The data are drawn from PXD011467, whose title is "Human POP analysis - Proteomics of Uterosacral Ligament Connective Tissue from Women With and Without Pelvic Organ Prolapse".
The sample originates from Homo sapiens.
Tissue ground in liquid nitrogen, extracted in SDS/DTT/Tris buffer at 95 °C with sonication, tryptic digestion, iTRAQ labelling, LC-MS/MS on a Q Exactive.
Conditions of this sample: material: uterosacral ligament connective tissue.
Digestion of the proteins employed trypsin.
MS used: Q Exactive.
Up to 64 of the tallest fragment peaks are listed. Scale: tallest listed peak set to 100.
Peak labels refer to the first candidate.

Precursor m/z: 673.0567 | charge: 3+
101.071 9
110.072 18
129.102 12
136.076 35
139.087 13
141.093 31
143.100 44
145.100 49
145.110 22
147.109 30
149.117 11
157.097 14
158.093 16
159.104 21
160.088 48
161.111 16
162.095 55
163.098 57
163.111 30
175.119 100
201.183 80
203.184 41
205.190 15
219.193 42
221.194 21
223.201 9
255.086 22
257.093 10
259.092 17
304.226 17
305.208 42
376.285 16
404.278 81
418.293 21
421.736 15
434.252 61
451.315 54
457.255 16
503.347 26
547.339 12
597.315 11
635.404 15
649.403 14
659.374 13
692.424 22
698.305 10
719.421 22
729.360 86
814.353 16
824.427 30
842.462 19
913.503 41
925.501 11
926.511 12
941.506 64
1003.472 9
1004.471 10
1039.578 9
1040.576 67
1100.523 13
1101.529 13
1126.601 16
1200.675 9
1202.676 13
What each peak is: no ion series assigned
Likeliest peptide: unidentified